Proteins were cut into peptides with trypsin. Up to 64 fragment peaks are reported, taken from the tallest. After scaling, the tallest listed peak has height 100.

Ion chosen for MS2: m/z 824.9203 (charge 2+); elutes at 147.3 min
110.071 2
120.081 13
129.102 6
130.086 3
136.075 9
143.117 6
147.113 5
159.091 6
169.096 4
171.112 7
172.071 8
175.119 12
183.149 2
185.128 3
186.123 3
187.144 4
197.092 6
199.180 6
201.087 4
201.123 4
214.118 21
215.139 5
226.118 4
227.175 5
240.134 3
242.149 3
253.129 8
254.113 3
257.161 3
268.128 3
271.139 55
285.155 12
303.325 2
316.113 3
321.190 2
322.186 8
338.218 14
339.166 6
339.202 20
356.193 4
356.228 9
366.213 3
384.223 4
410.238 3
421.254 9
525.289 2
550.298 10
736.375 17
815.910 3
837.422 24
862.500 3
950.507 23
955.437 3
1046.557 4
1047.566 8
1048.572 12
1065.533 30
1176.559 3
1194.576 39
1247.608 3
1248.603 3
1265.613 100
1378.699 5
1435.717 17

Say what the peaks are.
175.119 (y1) | 322.186 (y2) | 421.254 (y3) | 550.298 (y4) | 736.375 (y5) | 837.422 (y6) | 950.507 (y7) | 1065.533 (y8) | 1194.576 (y9) | 1265.613 (y10) | 1378.699 (y11) | 1435.717 (y12) | 214.118 (b2) | 271.139 (b3) | 384.223 (b4) | 1176.559 (y9-H2O) | 1247.608 (y10-H2O) | 197.092 (b2-NH3) | 253.129 (b3-H2O) | 254.113 (b3-NH3) | 366.213 (b4-H2O) | 186.123 (a2) | 356.228 (a4) | 815.910 (parent-H2O(2+)) | 143.117 (int(GI-CO)) | 171.112 (int(GI)) | 172.071 (int(NG)) | 185.128 (int(IA)) | 187.144 (int(LT-CO)) | 201.087 (int(AE)) | 215.139 (int(LT)) | 242.149 (int(GIA)) | 285.155 (int(NGI)) | 316.113 (int(AED)) | 356.193 (int(NGIA)) | 120.081 (immonium F) | 159.091 (immonium W) | 1248.603 (y10-H2O M+1)

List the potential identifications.
VNGIAEDLTWEVFR (almost certain)

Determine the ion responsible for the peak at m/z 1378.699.
m/z 1378.699 is labelled y11, which refers to the last 11 residues (IAEDLTWEVFR), charge 1+.

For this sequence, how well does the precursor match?
Theoretical m/z 824.9201; mass error +0.2 ppm.